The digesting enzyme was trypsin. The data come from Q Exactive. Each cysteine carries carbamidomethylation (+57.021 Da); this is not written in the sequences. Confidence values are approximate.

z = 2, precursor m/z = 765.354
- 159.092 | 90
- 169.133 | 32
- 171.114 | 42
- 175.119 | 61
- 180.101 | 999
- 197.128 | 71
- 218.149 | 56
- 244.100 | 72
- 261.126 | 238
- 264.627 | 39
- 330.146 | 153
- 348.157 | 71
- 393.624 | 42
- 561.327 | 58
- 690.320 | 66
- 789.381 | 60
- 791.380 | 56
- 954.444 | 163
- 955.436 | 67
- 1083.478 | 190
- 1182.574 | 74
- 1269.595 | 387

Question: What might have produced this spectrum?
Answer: LM[+15.9949]SVEYDDTELAK
Confidence: 0.99

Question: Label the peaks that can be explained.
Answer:
b_2-CH4SO	197.128
y_2	218.149
b_2	261.126
b_3-H2O	330.146
b_3	348.157
y_5	561.327
y_7	791.380
y_8	954.444
y_9	1083.478
y_10	1182.574
y_11	1269.595

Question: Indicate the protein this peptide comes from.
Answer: Isocitrate lyase (PA2634, Q9I0K4), residues 414 to 426.

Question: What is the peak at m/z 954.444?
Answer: m/z 954.444 represents y_8, namely the last 8 residues (YDDTELAK), charge 1+.

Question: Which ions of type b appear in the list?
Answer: b2 and b3.

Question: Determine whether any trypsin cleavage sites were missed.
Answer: Zero.